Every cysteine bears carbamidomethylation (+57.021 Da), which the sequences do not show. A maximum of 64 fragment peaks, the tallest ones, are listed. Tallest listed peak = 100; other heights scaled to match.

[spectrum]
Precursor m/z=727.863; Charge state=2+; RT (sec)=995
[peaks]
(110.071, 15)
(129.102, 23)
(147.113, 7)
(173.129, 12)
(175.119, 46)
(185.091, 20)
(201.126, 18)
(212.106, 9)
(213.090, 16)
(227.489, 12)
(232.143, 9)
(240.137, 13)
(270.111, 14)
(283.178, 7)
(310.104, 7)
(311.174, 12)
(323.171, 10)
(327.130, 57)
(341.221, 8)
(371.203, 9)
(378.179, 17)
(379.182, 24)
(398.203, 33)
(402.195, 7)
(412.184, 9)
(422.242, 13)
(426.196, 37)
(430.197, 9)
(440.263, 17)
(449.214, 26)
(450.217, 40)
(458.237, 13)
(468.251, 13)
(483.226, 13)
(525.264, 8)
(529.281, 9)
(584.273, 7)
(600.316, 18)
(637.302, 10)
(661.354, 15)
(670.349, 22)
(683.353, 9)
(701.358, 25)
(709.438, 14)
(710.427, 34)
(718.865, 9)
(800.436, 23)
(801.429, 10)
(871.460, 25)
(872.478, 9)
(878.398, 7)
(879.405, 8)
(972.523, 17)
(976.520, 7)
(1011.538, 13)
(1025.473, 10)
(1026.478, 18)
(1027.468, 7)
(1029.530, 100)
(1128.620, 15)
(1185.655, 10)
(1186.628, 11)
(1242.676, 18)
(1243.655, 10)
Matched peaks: immonium H 110.071, y1-H2O+ 129.102, y1+ 147.113, internal VT-CO 173.129, a2+ 185.091, internal VT 201.126, internal PGG 212.106, b2+ 213.090, b3+ 270.111, internal PGGV 311.174, b4+ 327.130, y3+ 371.203, a5+ 398.203, b5+ 426.196, y4+ 458.237, b6+ 483.226, y5+ 529.281, b7+ 584.273, y6+ 600.316, b8-H2O+ 637.302, y15-H2O++ 661.354, y15++ 670.349, y7-H2O+ 683.353, y7+ 701.358, parent-H2O++ 718.865, y8+ 800.436, y9+ 871.460, y10+ 972.523, y11-H2O+ 1011.538, y11+ 1029.530, y12+ 1128.620, y14+ 1242.676
Potential peptides:
  DPGGVGTAVTAASHSK [99%]
Modified residues: none
Intensity explained: 59%
Bonds covered: 14 of 15
Residues whose order the peaks leave open: H14-S15

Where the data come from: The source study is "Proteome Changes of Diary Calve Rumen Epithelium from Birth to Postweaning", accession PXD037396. Derived from Bos taurus. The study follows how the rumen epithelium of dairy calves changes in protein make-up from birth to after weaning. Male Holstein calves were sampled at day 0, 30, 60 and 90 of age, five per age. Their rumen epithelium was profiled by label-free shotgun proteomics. Protease for the digest: trypsin. Spectra were recorded on Q Exactive HF using HCD fragmentation.